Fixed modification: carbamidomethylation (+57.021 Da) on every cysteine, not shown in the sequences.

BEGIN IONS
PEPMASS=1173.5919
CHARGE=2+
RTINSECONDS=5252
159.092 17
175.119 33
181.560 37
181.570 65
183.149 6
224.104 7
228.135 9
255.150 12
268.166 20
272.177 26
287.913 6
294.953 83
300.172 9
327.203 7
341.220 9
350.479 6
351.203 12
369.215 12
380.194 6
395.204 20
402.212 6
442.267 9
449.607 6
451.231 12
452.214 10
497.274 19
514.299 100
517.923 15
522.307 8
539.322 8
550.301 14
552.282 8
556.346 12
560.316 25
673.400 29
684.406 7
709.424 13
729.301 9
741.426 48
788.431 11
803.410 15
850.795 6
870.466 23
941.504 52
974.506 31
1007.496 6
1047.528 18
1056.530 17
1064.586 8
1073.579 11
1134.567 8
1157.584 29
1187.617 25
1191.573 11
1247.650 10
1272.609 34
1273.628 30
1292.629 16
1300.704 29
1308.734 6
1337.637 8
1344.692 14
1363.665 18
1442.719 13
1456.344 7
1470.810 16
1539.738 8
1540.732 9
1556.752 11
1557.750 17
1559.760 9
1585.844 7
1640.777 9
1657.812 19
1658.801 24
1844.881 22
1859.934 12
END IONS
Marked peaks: y(1) +R 175.119 | y(5) 560.316 | y(6) +I 673.400 | y(7) +D 788.431 | y(8) +W 974.506 | y(9) +V 1073.579 | y(10) +N 1187.617 | y(11) +I 1300.704 | y(13) +GI 1470.810 | y(14) +D 1585.844 | b(2) +WL 300.172 | b(14)-H2O 1540.732 | a(2) 272.177 | int INV 327.203 | int IIN 341.220 | immonium W 159.092
Candidates, best first:
- WLSTGSEDGIINVWDIGTGK[Acetyl]R [almost certain]
Modified residues: acetylation on K20 | Mass error: +1.7 ppm | Explained intensity: 21% | Bonds covered: 11 of 20 | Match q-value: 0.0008 | Protein match: SAGA complex/transcription factor TFIID complex subunit TAF5 (TAF5, P38129) | Measured neutral mass: 2345.169 Da | Residues whose order the peaks leave open: W1-L2, S3-E7, G9-I10, G17-K20

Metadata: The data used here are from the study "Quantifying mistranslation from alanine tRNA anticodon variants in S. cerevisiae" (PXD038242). The sample was sourced from Saccharomyces cerevisiae. The sample: material: cells; medium: medium lacking leucine and uracil. The peptides result from digestion with trypsin. How were the spectra acquired? On Orbitrap Eclipse, using HCD.